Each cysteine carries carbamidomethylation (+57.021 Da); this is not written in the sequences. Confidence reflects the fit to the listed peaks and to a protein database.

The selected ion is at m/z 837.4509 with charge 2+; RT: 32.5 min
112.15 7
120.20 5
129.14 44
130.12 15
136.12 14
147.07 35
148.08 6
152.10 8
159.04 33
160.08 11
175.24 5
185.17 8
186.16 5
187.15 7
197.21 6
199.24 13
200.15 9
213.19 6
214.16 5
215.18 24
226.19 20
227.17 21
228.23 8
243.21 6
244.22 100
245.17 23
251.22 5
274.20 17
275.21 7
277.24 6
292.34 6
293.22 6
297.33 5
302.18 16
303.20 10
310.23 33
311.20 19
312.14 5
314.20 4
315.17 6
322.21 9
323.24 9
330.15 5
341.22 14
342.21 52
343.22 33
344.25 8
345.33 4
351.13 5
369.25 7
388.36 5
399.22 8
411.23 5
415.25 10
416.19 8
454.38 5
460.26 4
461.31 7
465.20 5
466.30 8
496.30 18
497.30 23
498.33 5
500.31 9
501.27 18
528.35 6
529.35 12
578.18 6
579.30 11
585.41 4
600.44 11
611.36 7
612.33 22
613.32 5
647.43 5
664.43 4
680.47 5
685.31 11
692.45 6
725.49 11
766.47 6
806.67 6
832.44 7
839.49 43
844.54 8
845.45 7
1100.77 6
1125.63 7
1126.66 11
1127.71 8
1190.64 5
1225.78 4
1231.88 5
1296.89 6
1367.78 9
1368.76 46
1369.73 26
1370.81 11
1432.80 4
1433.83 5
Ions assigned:
147.07 → y1 +K
244.22 → y2 +P
500.31 → y4 +QK
243.21 → b2 +Q(deam)L
314.20 → b3 +A
411.23 → b4 +P
129.14 → y1-H2O
227.17 → y2-NH3
297.33 → b3-NH3
215.18 → a2
496.30 → a5
226.19 → b2-NH3 or y2-H2O
120.20 → imm F
First choice: Q(deam)LAPLGFDLMSQKPK (doubtful, 30%); or DALVADFPGLTRDRK (doubtful, 25%)

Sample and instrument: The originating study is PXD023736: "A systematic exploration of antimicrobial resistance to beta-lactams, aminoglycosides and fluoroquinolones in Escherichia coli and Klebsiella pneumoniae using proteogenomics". In terms of species, the sample is from Escherichia coli. Sample conditions: material: cell pellet; medium: Mueller-Hinton II broth; time: overnight culture. The protease used was trypsin. Precursors were fragmented using HCD; instrument: Orbitrap Fusion Lumos. The fragment scans are low resolution (about ±0.5 m/z).